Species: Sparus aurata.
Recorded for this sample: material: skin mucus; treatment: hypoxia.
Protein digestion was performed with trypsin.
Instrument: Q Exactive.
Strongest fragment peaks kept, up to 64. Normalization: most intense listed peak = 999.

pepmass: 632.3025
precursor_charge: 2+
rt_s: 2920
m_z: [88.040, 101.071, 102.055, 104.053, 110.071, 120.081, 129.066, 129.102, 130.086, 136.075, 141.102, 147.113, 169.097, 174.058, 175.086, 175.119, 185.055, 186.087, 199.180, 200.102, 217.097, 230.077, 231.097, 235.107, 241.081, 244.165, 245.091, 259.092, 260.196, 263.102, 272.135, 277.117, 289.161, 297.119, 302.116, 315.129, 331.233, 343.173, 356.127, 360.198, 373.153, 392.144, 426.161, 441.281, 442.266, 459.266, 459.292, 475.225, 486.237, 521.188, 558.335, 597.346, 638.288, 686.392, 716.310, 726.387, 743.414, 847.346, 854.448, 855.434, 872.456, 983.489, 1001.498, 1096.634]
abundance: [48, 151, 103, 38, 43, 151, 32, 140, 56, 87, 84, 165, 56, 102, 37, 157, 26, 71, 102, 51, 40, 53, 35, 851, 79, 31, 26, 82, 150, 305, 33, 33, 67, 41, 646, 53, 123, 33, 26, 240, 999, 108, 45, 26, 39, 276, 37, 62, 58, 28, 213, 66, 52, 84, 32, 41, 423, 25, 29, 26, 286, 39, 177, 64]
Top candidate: DFEEGQVVANR
Est. probability: 99%
Calculated monoisotopic mass: 1262.5891 Da | Intensity explained: 54% | Bonds covered: 9 of 10 | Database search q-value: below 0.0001 | Protein: Tripartite motif containing 35-28 (trim35-28, A0A671WH86) | Location: 62-72 | Species: Sparus aurata | Precursor neutral mass: 1262.590 Da
Fragment matches:
* 175.119 = y1
* 289.161 = y2
* 360.198 = y3
* 459.266 = y4
* 558.335 = y5
* 686.392 = y6
* 743.414 = y7
* 872.456 = y8
* 1001.498 = y9
* 263.102 = b2
* 392.144 = b3
* 521.188 = b4
* 272.135 = y2-NH3
* 343.173 = y3-NH3
* 726.387 = y7-NH3
* 854.448 = y8-H2O
* 855.434 = y8-NH3
* 983.489 = y9-H2O
* 245.091 = b2-H2O
* 88.040 = a1
* 235.107 = a2
* 186.087 = int(GQ)
* 231.097 = int(EE-CO)
* 241.081 = int(EE-H2O)
* 259.092 = int(EE)
* 277.117 = int(FE)
* 297.119 = int(EGQ-H2O)
* 315.129 = int(EGQ)
* 101.071 = Imm-Q
* 102.055 = Imm-E
* 120.081 = Imm-F